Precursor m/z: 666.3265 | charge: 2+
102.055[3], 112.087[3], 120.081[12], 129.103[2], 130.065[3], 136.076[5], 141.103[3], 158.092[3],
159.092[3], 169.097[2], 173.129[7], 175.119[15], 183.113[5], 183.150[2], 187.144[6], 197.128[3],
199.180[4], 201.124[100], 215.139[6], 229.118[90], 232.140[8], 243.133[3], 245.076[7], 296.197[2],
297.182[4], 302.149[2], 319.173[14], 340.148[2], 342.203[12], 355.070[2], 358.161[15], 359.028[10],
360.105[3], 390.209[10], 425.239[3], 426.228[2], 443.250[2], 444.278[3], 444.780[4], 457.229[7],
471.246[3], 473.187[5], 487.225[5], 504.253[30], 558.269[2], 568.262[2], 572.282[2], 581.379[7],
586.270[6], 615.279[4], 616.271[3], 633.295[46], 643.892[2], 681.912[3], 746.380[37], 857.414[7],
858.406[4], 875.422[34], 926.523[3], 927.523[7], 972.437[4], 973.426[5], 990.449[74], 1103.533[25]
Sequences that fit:
#1 DLLDELENASGR, secure
Chemical formula: C54H90N16O23; Intensity explained: 82%; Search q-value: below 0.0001; Organism: Frankia alni; Measured neutral mass: 1330.638 Da; Order taken from the database: D1-L2
Interpreted peaks: 175.119 = y1 | 232.140 = y2 | 319.173 = y3 | 390.209 = y4 | 504.253 = y5 | 633.295 = y6 | 746.380 = y7 | 875.422 = y8 | 990.449 = y9 | 1103.533 = y10 | 229.118 = b2 | 342.203 = b3 | 457.229 = b4 | 586.270 = b5 | 158.092 = y1-NH3 | 302.149 = y3-NH3 | 487.225 = y5-NH3 | 615.279 = y6-H2O | 616.271 = y6-NH3 | 857.414 = y8-H2O | 972.437 = y9-H2O | 973.426 = y9-NH3 | 568.262 = b5-H2O | 201.124 = a2 | 215.139 = EL-CO internal | 243.133 = EL internal | 245.076 = DE internal | 340.148 = LDE-H2O internal | 358.161 = LDE internal | 471.246 = LLDE internal | 102.055 = imm(E) | 112.087 = imm(R-NH3)

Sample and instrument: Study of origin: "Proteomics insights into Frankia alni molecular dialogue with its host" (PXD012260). Sample from Frankia alni ACN14a. Conditions of this sample: strain: ACN14a. Enzymatic digestion was performed using trypsin. Which instrument? Q Exactive.